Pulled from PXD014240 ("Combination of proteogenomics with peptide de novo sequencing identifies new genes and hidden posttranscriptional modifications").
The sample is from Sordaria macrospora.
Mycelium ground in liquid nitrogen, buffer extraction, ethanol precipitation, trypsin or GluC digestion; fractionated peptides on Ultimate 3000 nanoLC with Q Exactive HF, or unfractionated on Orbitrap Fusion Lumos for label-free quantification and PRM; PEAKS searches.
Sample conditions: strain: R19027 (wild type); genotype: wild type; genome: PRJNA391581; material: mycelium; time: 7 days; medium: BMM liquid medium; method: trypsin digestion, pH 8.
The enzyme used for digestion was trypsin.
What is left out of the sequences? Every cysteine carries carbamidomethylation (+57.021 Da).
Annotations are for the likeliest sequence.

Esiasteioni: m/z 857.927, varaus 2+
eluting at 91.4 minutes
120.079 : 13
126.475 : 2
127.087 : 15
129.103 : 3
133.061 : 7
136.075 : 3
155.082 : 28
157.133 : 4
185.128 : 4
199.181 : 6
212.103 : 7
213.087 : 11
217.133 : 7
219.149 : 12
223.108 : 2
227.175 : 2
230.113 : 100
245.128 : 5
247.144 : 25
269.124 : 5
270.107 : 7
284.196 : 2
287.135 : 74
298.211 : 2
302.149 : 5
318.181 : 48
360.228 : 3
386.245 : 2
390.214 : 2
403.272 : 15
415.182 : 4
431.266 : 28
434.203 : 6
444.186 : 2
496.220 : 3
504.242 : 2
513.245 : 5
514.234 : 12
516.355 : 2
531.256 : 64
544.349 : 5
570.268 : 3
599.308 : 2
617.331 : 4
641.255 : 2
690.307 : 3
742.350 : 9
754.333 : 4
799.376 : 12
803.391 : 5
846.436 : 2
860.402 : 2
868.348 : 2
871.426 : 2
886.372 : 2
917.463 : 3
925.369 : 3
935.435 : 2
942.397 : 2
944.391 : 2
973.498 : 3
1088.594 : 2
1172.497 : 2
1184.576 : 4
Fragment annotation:
imm F 120.079
int. GP-CO 127.087
y1 133.061
int. GP 155.082
int. AI-CO 157.133
int. AI 185.128
int. II-CO 199.181
y2-H2O 212.103
y2-NH3 213.087
int. PF-CO 217.133
a2 219.149
int. II 227.175
y2 230.113
int. PF 245.128
b2 247.144
y3-H2O 269.124
y3-NH3 270.107
int. VAI 284.196
y3 287.135
int. AII 298.211
int. PFG 302.149
b3 318.181
a4 403.272
int. IGED 415.182
b4 431.266
y4 434.203
int. PNPFG 513.245
y5-NH3 514.234
a5 516.355
y5 531.256
b5 544.349
y7 742.350
y8 799.376
b10 973.498
Top candidate: FVAIIGEDAGPNPFGPN
How sure: high, 99%
Modifications: none
Formula: C79H115N19O24
Backbone bonds with an ion: 11 of 16
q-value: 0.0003
Source protein: Beta-glucosidase cel3A (SMACR_04515, A0A8S8ZR20)
Residues: 430-446
Taxon: Sordaria macrospora
Measured neutral mass: 1713.839 Da
Cleavage: one end was not made by the enzyme